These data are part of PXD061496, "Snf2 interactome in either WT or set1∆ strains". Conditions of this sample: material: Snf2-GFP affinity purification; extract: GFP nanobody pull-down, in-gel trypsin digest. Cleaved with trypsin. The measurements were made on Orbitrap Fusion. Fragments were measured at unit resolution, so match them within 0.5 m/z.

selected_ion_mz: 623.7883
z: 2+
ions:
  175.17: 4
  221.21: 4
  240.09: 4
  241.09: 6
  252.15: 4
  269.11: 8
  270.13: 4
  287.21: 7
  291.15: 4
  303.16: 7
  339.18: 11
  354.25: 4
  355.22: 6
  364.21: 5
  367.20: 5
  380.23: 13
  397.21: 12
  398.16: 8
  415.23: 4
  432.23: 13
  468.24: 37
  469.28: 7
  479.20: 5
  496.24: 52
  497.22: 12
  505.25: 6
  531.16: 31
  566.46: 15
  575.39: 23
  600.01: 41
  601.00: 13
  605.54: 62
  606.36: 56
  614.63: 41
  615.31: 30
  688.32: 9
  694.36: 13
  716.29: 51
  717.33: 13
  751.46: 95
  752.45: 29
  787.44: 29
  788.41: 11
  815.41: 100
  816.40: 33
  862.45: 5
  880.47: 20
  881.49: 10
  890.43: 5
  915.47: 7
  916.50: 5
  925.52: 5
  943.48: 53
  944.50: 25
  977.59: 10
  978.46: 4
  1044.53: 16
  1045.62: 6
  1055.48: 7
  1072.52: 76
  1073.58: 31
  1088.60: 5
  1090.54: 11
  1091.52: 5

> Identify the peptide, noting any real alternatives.
SSAGSFDYERK - strong

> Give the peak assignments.
b2 = 175.17 | y3-NH3 = 415.23 | y3 = 432.23 | p-H2O²⁺ = 614.63 | b8 = 815.41 | b8 iso1 = 816.40 | y9-NH3 = 1055.48 | y9 = 1072.52 | y9 iso1 = 1073.58

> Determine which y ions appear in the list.
y3 and y9.

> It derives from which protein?
Protein HPH1 (FRT1, Q99332), residues 227 to 237.

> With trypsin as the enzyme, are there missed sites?
1 altogether: after R10.